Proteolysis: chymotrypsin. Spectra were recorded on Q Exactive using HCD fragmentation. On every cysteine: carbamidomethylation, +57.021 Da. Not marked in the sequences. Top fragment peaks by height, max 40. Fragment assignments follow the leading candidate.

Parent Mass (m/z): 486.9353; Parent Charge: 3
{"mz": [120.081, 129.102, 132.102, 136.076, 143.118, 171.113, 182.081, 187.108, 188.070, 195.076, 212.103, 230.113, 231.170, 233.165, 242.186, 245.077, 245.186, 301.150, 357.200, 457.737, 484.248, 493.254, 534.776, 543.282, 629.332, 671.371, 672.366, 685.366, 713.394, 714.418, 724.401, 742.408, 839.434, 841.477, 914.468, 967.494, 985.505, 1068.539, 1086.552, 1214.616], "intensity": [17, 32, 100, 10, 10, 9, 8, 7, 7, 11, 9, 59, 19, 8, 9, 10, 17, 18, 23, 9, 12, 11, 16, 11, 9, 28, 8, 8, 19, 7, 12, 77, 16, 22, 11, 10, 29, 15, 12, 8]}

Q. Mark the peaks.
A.
| m/z | ion |
|---|---|
| 132.102 | y(1) |
| 245.186 | y(2) |
| 230.113 | b(2) |
| 301.150 | b(3) |
| 685.366 | b(6) |
| 914.468 | b(8) |
| 457.737 | b(8)++ |
| 985.505 | b(9) |
| 493.254 | b(9)++ |
| 1086.552 | b(10) |
| 1214.616 | b(11) |
| 212.103 | b(2)-H2O |
| 967.494 | b(9)-H2O |
| 484.248 | b(9)-H2O++ |
| 1068.539 | b(10)-H2O |
| 534.776 | b(10)-H2O++ |

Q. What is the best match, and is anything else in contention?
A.
#1 TQALDRQTATQLL (99%)

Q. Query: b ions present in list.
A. b2, b3, b6, b8, b9, b10 and b11.